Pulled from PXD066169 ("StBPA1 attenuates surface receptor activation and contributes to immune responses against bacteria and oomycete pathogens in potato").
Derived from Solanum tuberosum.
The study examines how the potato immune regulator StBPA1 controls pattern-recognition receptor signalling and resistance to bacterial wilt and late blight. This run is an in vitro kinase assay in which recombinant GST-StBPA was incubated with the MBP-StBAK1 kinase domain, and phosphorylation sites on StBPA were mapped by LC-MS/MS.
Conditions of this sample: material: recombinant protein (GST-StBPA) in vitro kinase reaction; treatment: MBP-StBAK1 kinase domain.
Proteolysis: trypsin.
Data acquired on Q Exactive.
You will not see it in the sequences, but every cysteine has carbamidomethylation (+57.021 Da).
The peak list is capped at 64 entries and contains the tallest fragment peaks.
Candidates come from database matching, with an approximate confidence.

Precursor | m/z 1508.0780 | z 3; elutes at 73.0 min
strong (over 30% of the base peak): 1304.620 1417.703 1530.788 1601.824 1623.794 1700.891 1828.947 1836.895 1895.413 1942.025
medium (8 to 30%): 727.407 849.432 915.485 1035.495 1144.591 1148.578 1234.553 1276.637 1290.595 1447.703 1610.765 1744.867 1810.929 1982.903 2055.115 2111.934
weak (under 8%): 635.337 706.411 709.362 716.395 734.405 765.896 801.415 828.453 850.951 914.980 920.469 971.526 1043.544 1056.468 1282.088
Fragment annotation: b5 at 635.337 | a6 at 706.411 | y12²⁺ at 709.362 | b6-H2O at 716.395 | y6 at 727.407 | b6 at 734.405 | y13²⁺ at 765.896 | y14²⁺ at 801.415 | y7 at 828.453 | b7 at 849.432 | y15²⁺ at 850.951 | y16²⁺ at 914.980 | y8 at 915.485 | b8 at 920.469 | y17²⁺ at 971.526 | b9 at 1035.495 | y9 at 1043.544 | b18²⁺ at 1056.468 | y10 at 1144.591 | b10 at 1148.578 | b21²⁺ at 1234.553 | b11 at 1276.637 | b22-H2O²⁺ at 1282.088 | y11 at 1304.620 | y12 at 1417.703 | b13 at 1447.703 | y13 at 1530.788 | y14 at 1601.824 | b14 at 1610.765 | y28²⁺ at 1623.794 | y15 at 1700.891 | y16-H2O at 1810.929 | y16 at 1828.947 | y17 at 1942.025 | b17 at 1982.903 | y18 at 2055.115 | b18 at 2111.934
Candidates:
#1 KYETLVDADLQGNYNEEEVEQLIQVALLCTQSTPTERPK, 99%
Calculated mass: 4521.2221 Da; Error: -2.2 ppm; Explained intensity: 88%; Neutral mass: 4521.212 Da; Residues the ladder does not order: K1-L5, G12-N13, N15-E17, V19-Q21, P34-K39